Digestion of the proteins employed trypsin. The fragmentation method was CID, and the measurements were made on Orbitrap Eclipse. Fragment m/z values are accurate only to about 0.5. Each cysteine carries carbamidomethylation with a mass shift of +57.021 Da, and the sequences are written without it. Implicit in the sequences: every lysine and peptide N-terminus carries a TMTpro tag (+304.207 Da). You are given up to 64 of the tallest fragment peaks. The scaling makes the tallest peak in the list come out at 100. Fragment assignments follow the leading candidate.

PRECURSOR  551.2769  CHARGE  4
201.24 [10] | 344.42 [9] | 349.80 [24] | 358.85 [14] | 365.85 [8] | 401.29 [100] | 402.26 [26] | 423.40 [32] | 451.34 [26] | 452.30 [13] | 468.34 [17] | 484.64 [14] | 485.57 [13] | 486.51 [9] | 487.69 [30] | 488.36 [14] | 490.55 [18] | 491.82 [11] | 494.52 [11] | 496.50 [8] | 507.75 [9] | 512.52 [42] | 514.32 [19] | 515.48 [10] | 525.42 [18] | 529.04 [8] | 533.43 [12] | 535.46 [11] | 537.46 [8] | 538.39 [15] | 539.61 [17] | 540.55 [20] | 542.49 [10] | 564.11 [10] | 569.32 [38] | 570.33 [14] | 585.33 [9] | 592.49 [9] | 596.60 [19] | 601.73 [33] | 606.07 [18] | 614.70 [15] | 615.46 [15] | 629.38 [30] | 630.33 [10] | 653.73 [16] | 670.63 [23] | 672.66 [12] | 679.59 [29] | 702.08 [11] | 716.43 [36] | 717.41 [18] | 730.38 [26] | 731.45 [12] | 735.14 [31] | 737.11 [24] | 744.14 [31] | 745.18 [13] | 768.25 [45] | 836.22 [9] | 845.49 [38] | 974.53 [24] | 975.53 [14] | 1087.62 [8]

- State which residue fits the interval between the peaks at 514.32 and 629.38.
  Subtraction gives 115.06, which matches the residue mass of aspartate (D) (115.03).

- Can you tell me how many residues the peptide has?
  It contains 15 residues.

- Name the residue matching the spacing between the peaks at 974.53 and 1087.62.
  Gap: 113.09 | Match: leucine or isoleucine (L/I) | Residue mass: 113.08

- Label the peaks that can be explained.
  401.29 [y3]; 201.24 [y3^2]; 514.32 [y4]; 629.38 [y5]; 730.38 [y6]; 365.85 [y6^2]; 494.52 [y8^2]; 679.59 [y11^2]; 744.14 [y12^2]; 468.34 [b1]; 569.32 [b2]; 716.43 [b3]; 845.49 [b4]; 423.40 [b4^2]; 974.53 [b5]; 1087.62 [b6]; 672.66 [b8^2]; 737.11 [b9^2]; 402.26 [y3 isotope]; 570.33 [b2 isotope]; 630.33 [y5 isotope]; 717.41 [b3 isotope]; 731.45 [y6 isotope]; 975.53 [b5 isotope]

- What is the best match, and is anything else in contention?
  YTFEEIQQETDIPER
Certainty: 0.99

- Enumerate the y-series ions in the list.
  y3, y4, y5, y6, y8, y11 and y12.

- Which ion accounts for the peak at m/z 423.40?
  The peak at m/z 423.40 comes from b4^2, that is, the first 4 residues (YTFE), charge 2+.

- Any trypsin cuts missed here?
  No.

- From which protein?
  Cullin-3 (CUL3, Q13618), residues 611 to 625.